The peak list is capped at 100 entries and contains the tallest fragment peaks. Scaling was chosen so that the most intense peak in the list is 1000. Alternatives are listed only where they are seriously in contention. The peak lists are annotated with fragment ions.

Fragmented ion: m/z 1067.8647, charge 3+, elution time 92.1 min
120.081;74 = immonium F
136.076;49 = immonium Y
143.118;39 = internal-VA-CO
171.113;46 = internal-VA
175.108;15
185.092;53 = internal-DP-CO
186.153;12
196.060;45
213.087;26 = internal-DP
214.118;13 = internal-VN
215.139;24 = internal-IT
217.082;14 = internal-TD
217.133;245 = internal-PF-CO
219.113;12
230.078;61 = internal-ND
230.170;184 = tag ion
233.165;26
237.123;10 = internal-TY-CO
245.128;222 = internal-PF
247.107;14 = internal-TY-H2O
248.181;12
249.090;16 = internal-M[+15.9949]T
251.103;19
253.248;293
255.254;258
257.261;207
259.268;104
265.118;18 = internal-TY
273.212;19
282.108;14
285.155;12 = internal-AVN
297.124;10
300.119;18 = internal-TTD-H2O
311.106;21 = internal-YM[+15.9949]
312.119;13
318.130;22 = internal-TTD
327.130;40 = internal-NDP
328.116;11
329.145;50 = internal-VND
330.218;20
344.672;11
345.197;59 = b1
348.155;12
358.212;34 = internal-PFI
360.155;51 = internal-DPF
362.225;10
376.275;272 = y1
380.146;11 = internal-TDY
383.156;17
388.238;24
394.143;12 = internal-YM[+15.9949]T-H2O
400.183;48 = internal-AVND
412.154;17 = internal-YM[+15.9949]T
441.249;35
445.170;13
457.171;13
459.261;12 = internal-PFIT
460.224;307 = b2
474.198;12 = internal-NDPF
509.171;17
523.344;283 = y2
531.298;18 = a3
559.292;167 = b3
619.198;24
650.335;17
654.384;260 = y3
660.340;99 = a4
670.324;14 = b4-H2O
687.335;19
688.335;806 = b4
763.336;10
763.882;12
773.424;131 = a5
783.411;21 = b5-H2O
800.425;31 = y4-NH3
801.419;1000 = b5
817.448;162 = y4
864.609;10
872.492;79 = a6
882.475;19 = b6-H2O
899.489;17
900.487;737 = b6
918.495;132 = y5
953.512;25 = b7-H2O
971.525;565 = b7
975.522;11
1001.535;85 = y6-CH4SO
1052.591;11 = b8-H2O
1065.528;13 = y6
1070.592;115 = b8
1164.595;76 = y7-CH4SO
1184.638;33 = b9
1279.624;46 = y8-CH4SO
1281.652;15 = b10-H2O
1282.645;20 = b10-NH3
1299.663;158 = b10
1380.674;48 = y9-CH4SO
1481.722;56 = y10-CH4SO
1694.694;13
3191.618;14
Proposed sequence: [+229.1629]-DDVELVAVNDPFITTDYM[+15.9949]TYMFK[+229.1629]
Chance of being right: 0.99
Mods: a TMT 6/10/11-plex tag on the N-terminus, oxidation on M18 and a TMT 6/10/11-plex tag on K23
Theoretical neutral mass: 3200.5703 Da
Precursor mass error: +0.6 ppm
Intensity explained: 84%
Backbone bonds with an ion: 16 of 22
Precursor neutral mass: 3200.572 Da

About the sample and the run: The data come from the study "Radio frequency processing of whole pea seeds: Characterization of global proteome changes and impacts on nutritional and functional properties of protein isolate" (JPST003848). The sample was obtained from Lathyrus oleraceus subsp. oleraceus. Experimental condition: material: seed protein isolate. Cleavage enzyme: trypsin. Acquired on Q Exactive.